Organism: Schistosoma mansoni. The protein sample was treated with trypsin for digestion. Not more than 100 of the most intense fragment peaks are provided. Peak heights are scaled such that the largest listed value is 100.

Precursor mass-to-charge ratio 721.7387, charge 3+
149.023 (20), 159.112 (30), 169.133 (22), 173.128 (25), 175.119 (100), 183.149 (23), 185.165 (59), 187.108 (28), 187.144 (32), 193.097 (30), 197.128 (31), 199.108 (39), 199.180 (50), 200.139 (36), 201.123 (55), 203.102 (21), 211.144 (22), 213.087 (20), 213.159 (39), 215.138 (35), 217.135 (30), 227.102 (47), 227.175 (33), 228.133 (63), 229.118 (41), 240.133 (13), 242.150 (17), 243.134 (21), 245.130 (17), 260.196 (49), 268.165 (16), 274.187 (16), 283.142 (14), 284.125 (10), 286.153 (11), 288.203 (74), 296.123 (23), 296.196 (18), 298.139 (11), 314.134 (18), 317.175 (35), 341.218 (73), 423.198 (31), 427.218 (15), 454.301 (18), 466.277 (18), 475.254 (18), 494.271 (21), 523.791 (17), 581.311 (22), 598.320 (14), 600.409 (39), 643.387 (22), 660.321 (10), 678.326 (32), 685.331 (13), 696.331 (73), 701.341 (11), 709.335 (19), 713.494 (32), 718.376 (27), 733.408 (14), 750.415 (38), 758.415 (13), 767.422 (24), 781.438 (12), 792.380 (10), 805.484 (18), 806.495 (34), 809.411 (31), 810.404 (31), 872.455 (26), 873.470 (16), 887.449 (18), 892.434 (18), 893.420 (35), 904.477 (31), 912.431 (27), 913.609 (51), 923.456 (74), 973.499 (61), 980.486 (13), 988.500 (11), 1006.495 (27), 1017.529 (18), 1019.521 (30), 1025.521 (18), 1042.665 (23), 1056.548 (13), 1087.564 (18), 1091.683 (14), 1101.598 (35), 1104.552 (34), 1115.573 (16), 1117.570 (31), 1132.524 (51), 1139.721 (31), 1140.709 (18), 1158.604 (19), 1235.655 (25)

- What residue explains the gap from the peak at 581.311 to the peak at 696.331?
  Observed difference: 115.020. Matching residue: aspartate (D). Residue mass: 115.027.

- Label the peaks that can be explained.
  y3²⁺ = 187.144; b2-H2O = 197.128; b2 = 215.138; y2 = 260.196; b3-H2O = 268.165; int PES-H2O = 296.123; int PES = 314.134; int LLN = 341.218; int PESL = 427.218; int LLNL = 454.301; a5 = 466.277; b5 = 494.271; b6 = 581.311; y5 = 600.409; b13-H2O²⁺ = 660.321; b7-H2O = 678.326; b7 = 696.331; y6 = 713.494; b8 = 809.411; b17-NH3²⁺ = 887.449; y8 = 913.609; b9 = 923.456; b10-H2O = 1006.495; y9 = 1042.665; y10 = 1139.721

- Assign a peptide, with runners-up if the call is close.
  ITAAHSDLNTPESLLNLIIK (99%)

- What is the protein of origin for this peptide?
  non-specific serine/threonine protein kinase (A0A5K4EZE5), residues 233 to 252.

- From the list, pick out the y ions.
  y2, y3, y5, y6, y8, y9 and y10.

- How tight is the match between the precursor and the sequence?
  theoretical_mz=721.7388; error=-0.2 ppm.

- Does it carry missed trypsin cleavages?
  No, none.